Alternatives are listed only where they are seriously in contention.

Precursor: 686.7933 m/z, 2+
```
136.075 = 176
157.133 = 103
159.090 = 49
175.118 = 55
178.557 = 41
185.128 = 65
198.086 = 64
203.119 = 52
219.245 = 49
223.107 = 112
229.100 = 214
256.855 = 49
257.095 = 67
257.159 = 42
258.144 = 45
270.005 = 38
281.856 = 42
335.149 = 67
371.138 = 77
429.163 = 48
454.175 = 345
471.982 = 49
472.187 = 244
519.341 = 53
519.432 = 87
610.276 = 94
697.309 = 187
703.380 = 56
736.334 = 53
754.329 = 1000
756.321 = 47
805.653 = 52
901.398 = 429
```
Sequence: C[Pyro-carbamidomethyl]INTFGSFQC[Carbamidomethyl]R (confidence 75%)
Neutral mass: 1371.572 Da
What each peak is: {"y1": 175.118, "a2": 229.100, "b2": 257.095, "y2": 335.149, "b3": 371.138, "b4-H2O": 454.175, "b4": 472.187, "y4": 610.276, "y5": 697.309, "y6": 754.329, "y7": 901.398}

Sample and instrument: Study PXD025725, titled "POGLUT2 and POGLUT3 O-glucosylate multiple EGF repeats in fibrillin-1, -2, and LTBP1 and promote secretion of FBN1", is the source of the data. Species sampled: Homo sapiens. Experimental condition: strain: HEK293T; material: recombinant protein purified from conditioned medium; genotype: POGLUT2 and POGLUT3 double knockout; protein: FBN1 C-terminal fragment. Digestion enzyme: trypsin. Mass spectrometer: Q Exactive. Fragmentation method: HCD.